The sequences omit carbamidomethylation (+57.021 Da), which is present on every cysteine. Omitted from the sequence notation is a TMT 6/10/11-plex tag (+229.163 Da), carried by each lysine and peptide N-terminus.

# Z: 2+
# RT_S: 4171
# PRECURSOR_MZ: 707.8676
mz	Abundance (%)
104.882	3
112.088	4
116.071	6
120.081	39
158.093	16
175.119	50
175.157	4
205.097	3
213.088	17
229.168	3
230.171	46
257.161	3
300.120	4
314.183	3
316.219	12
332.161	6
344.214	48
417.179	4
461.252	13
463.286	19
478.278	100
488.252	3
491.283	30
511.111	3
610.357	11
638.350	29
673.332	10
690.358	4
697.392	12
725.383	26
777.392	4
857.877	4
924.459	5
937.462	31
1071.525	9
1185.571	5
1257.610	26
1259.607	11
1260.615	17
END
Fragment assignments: 112.088 = imm. R-NH3 | 120.081 = imm. F | 158.093 = y1-NH3 | 175.119 = y1 | 205.097 = internal-FG | 213.088 = internal-PD | 230.171 = whole tag | 257.161 = y2-NH3 | 300.120 = internal-SPD | 314.183 = y3-NH3 | 316.219 = a1 | 332.161 = internal-FSP | 344.214 = b1 | 417.179 = internal-PDFG | 461.252 = y4-NH3 | 463.286 = a2 | 478.278 = y4 | 491.283 = b2 | 610.357 = a3 | 638.350 = b3 | 673.332 = y6-NH3 | 690.358 = y6 | 697.392 = a4 | 725.383 = b4 | 777.392 = y7 | 924.459 = y8 | 937.462 = b6 | 1071.525 = y9
Interpretation: NFFSPDFGVR (high)
Modifications: only the fixed ones
Chemical formula: C64[13C]4H96N15[15N]O17
Matched intensity: 87%
Bond coverage: 6 of 9
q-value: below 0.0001
Residues whose order the peaks leave open: P5-D6, F7-V9

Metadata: The biological material was derived from Danio rerio. Sample details: material: testis; time: 21 days exposure. Digestion: trypsin. Spectra from Q Exactive.